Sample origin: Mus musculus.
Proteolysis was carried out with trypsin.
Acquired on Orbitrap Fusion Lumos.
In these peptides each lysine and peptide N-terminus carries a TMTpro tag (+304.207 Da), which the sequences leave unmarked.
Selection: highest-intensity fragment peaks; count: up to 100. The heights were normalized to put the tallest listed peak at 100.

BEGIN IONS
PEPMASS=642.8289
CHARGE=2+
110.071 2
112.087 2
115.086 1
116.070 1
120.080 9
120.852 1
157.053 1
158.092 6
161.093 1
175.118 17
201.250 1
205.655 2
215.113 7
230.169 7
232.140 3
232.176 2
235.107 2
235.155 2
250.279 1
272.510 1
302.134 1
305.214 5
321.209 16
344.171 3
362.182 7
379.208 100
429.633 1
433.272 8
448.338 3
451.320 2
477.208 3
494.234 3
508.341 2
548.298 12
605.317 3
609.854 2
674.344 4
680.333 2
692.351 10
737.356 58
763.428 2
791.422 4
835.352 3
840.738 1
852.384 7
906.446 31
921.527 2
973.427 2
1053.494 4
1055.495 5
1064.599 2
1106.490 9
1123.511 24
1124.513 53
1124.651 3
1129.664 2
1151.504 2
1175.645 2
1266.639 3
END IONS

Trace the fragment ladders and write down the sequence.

At charge 2+, a precursor m/z of 642.8289 gives a neutral mass of 1283.643 Da.

The y series is read from the C-terminus and starts from water plus a proton (19.018):
y1 175.118: +156.100 = R
y2 232.140: +57.022 = G
y3 379.208: +147.068 = F
y4 494.234: +115.026 = D
y 680.333: +186.099 = a gap that could be W, or S + V
y 737.356: +57.023 = G
y 852.384: +115.028 = D
MH+ - last y ion: 432.27 = Q with the terminal +304.21

From the N-terminus, the b series, with one proton (1.007) as its origin:
b1 433.272: +432.265 = Q with the terminal +304.21
b2 548.298: +115.026 = D
b3 605.317: +57.019 = G
b4 692.351: +87.034 = S
b5 791.422: +99.071 = V
b6 906.446: +115.024 = D
Gap between the last b ion and the whole peptide (MH+, less water): 360.19 = a stretch of undetermined residues

QDGSVDFGR matches; calculated mass 1283.643 Da.

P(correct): 99%
Assigned peaks:
112.087 → R-NH3 immonium
120.080 → F immonium
158.092 → y1-NH3+
175.118 → y1+
215.113 → y2-NH3+
232.140 → y2+
302.134 → SVD internal
305.214 → intact tag
362.182 → y3-NH3+
379.208 → y3+
433.272 → b1+
477.208 → y4-NH3+
494.234 → y4+
548.298 → b2+
605.317 → b3+
674.344 → b4-H2O+
680.333 → y6+
692.351 → b4+
737.356 → y7+
763.428 → a5+
791.422 → b5+
835.352 → y8-NH3+
852.384 → y8+
906.446 → b6+